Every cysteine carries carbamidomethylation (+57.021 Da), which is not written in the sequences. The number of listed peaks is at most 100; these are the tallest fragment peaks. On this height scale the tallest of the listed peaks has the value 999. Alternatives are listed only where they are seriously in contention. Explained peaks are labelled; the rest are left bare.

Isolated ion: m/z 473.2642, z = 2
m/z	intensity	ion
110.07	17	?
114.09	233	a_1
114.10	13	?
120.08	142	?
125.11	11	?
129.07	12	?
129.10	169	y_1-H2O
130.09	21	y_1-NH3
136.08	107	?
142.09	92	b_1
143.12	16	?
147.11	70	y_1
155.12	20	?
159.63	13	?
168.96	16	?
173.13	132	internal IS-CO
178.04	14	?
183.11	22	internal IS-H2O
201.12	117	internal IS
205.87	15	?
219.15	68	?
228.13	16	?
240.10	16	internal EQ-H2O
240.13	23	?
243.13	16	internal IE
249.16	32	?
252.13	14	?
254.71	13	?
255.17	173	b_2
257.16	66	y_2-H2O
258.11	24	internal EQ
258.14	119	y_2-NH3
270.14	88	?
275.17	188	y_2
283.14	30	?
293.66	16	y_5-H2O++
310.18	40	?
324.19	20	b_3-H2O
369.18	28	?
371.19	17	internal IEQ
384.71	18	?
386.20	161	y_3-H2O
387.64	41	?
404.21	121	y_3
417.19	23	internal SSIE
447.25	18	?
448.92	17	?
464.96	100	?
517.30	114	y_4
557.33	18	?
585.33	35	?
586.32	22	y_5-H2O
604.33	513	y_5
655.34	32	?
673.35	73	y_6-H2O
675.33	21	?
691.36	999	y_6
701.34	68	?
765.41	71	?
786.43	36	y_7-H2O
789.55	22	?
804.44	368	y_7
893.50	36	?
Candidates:
1. (ac)-VISSIEQK	toss-up
2. (ac)-VLSSIEQK	toss-up
I/L variants: identical fragment masses.

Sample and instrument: The sample was obtained from Homo sapiens. Digestion protease: trypsin. Acquired with HCD fragmentation.